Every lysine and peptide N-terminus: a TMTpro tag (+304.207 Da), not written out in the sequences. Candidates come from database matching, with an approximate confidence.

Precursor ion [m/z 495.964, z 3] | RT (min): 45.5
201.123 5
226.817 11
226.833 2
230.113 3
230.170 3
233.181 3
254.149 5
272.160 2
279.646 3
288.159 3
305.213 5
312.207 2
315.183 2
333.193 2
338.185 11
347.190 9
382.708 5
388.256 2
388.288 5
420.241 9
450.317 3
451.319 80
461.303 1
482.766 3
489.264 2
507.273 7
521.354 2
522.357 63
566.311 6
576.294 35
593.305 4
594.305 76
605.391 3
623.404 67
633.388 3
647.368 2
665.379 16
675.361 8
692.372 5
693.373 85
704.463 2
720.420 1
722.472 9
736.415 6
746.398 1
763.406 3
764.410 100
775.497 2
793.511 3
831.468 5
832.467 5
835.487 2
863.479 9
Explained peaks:
y1	451.319
y2	522.357
y3	623.404
y3++	312.207
y4	722.472
y5	793.511
b1	420.241
b2	507.273
b3	594.305
b4	693.373
b5	764.410
b6	863.479
y3-H2O	605.391
y4-H2O	704.463
y5-H2O	775.497
y5-H2O++	388.256
b2-H2O	489.264
b3-H2O	576.294
b4-H2O	675.361
b5-H2O	746.398
a3	566.311
a4	665.379
a5	736.415
a6	835.487
internal VT	201.123
internal AVT-H2O	254.149
internal AVT	272.160
tag ion	305.213
Hits: {"DSSVAVTAK": "very strong, 99%"}
Monoisotopic mass: 1484.8696 Da
Explained intensity: 86%
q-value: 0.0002
Protein: Uncharacterized protein (Bd2229, Q6MKZ7)
Location: 63-71
Protein's organism: Bdellovibrio bacteriovorus
Precursor neutral mass: 1484.870 Da
Residues whose order the peaks leave open: none

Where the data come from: Organism of origin: Bdellovibrio bacteriovorus HD100. Enzyme: trypsin. Measured on Orbitrap Fusion Lumos.